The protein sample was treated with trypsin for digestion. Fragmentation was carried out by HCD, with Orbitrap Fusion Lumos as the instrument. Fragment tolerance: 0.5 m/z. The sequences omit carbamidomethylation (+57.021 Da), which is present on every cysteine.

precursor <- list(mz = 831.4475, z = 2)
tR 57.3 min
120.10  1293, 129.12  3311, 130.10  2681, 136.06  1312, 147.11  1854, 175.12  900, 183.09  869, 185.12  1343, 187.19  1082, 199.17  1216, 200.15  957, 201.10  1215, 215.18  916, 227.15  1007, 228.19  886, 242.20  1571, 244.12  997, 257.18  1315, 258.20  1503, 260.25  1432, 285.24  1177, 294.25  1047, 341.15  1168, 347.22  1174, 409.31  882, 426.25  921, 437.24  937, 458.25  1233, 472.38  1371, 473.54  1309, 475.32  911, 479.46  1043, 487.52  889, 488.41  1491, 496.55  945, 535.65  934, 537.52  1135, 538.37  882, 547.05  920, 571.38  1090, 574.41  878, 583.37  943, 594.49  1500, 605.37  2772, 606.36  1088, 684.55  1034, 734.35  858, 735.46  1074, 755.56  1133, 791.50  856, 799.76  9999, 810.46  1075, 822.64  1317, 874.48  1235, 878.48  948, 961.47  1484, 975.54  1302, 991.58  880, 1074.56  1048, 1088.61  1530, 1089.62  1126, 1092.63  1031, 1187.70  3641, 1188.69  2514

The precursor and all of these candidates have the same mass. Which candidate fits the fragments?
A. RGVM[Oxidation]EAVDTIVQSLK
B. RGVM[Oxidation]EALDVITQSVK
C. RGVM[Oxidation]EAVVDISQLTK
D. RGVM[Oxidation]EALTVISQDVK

A (RGVM[Oxidation]EAVDTIVQSLK). b and y ions matched in the spectrum: 13 for A, 2 for B, 3 for C and 5 for D.

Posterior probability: 99%
Interpreted peaks: 129.12: a1 or y1-H2O | 147.11: y1 | 242.20: y2-H2O | 260.25: y2 | 285.24: a3 | 347.22: y3 | 475.32: y4 | 537.52: y10^2 | 571.38: b5-H2O | 574.41: y5 | 822.64: prec-H2O^2 | 874.48: b8 | 975.54: b9 | 1088.61: b10 | 1089.62: b10+i | 1187.70: b11 | 1188.69: b11+i